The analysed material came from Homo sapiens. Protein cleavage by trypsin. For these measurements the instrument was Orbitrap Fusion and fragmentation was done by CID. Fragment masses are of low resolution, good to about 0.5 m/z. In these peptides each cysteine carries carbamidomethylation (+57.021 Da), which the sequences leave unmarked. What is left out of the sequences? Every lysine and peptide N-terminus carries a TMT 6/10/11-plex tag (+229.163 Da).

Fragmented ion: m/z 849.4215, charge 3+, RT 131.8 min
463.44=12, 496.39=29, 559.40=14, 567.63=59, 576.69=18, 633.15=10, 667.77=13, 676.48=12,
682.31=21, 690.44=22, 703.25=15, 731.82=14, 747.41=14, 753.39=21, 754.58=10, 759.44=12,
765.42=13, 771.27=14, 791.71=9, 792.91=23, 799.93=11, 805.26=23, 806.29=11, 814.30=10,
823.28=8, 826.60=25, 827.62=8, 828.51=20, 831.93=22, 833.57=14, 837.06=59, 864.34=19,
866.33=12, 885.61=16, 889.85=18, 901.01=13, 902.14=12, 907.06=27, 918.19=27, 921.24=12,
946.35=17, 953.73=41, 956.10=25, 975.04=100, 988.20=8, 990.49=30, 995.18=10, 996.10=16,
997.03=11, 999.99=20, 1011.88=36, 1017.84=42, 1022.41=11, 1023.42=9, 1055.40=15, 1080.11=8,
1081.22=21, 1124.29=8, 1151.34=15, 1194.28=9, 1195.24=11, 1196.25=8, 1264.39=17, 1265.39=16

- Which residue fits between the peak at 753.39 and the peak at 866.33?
  The step is 112.94; leucine or isoleucine (L/I) has residue mass 113.08 and matches it.

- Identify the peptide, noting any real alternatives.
  SLYGDLDSALSAEELADAPHSR
Confidence: 99%

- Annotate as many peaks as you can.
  {"b17(2+)": 990.49, "y4": 496.39, "y7": 753.39, "y6": 682.31, "b5-18": 747.41, "b5": 765.42, "b11(2+)": 676.48, "y8": 866.33, "y7 13C": 754.58}

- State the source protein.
  Microtubule cross-linking factor 2 (MTCL2, O94964), residues 421 to 442.

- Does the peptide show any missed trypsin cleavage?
  No.